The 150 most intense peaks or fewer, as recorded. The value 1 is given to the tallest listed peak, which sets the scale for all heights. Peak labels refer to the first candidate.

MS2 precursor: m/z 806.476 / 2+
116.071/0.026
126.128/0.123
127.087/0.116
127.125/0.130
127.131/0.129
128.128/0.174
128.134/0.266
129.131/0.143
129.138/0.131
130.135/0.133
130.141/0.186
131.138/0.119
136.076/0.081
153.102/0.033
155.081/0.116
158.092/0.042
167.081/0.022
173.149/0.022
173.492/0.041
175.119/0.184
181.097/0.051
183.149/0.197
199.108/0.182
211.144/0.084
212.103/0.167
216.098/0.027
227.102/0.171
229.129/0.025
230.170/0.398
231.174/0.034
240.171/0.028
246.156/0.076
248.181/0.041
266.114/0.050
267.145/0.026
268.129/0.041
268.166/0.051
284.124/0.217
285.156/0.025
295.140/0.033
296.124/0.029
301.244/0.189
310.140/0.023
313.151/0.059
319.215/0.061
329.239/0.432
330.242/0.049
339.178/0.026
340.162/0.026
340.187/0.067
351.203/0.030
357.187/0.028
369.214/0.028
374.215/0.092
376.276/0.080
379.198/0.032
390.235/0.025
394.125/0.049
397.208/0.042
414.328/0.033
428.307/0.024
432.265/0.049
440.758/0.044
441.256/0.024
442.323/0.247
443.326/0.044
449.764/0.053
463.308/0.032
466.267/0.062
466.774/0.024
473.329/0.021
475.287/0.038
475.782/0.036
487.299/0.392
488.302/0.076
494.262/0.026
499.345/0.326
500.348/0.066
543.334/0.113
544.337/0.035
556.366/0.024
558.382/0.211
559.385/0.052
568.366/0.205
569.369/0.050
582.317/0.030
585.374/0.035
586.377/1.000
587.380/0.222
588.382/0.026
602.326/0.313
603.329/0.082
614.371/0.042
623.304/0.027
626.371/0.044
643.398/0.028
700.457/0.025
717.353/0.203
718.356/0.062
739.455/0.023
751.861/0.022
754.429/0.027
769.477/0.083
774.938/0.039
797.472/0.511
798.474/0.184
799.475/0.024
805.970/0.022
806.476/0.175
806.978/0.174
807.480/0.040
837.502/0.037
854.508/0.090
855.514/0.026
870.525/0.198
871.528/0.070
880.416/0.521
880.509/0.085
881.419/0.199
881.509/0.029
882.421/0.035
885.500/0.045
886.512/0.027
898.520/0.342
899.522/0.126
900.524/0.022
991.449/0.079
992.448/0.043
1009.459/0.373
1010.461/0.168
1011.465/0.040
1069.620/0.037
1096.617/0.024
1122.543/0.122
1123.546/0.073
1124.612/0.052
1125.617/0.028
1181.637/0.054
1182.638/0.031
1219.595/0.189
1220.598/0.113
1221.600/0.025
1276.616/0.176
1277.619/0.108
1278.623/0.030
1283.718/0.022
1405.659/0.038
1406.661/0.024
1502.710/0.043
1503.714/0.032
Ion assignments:
126.128	tag reporter
127.125	tag reporter
127.131	tag reporter
128.128	tag reporter
128.134	tag reporter
129.131	tag reporter
129.138	tag reporter
130.135	tag reporter
130.141	tag reporter
131.138	tag reporter
230.170	tag ion
231.174	tag ion iso1
301.244	a1
329.239	b1
330.242	b1 iso1
376.276	y1
428.307	b2
543.334	b3
544.337	b3 iso1
586.377	a4
587.380	a4 iso1
588.382	a4 iso2
614.371	b4
626.371	y4-NH3
643.398	y4
797.472	precursor-H2O++
806.476	precursor++
806.978	precursor++ iso1
807.480	precursor++ iso2
870.525	a7
871.528	a7 iso1
880.509	b7-H2O
881.509	b7-H2O iso1
885.500	y7
898.520	b7
899.522	b7 iso1
900.524	b7 iso2
1069.620	y9
1283.718	y11
Possible sequences:
#1 [TMT6plex]-VVDALGNAID[Dehydrated]GK[TMT6plex] (strong, 85%)
Molecular formula: C66[13C]8H124N16[15N]2O21
Calculated mass: 1610.9398 Da
Bonds covered: 8 of 11
Precursor neutral mass: 1610.937 Da
Residues the ladder does not order: G6-N7, I9-G11

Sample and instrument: The material is from Sus scrofa domesticus. The sample: strain: Large White; material: myocardial tissue. The digesting enzyme was trypsin. The fragmentation method was HCD, and the measurements were made on Orbitrap Fusion.